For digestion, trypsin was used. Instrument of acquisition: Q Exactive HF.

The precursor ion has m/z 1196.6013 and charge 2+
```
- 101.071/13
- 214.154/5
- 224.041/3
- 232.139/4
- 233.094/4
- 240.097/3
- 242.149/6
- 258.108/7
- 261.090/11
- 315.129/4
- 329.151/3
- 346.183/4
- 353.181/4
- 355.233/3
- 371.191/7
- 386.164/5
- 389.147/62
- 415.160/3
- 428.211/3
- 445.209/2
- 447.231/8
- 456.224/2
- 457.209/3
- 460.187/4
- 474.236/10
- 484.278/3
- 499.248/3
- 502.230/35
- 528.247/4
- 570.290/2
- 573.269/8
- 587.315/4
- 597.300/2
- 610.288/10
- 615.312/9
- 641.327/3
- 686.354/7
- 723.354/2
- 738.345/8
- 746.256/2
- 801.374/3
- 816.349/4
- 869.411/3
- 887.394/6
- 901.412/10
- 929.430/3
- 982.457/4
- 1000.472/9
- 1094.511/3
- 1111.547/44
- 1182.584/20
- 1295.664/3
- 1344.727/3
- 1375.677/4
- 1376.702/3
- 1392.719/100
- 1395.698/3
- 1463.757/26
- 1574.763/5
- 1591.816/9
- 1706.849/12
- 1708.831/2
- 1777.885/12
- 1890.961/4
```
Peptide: MEQIIADQAPIAPIYQYTNGR
Confidence: confident
Error: -0.5 ppm
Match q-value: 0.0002
Order not shown by the fragments: M1-E2, P13-I14, G20-R21
Marked peaks: 101.071 = immonium Q, 214.154 = internal QI-CO, 232.139 = y2, 233.094 = a2, 240.097 = internal EQ-H2O, 242.149 = internal QI, 258.108 = internal EQ, 261.090 = b2, 315.129 = internal ADQ, 329.151 = y3-NH3, 346.183 = y3, 353.181 = internal EQI-H2O, 355.233 = internal QII, 371.191 = internal EQI, 386.164 = internal ADQA, 389.147 = b3, 428.211 = internal IADQ, 447.231 = y4, 474.236 = a4, 502.230 = b4, 587.315 = a5, 597.300 = b5-H2O, 610.288 = y5, 615.312 = b5, 686.354 = b6, 738.345 = y6, 801.374 = b7, 901.412 = y7, 929.430 = b8, 982.457 = b9-H2O, 1000.472 = b9, 1094.511 = y9-NH3, 1111.547 = y9, 1182.584 = y10, 1295.664 = y11, 1375.677 = y12-NH3, 1392.719 = y12, 1463.757 = y13, 1574.763 = y14-NH3, 1591.816 = y14, 1706.849 = y15, 1777.885 = y16, 1890.961 = y17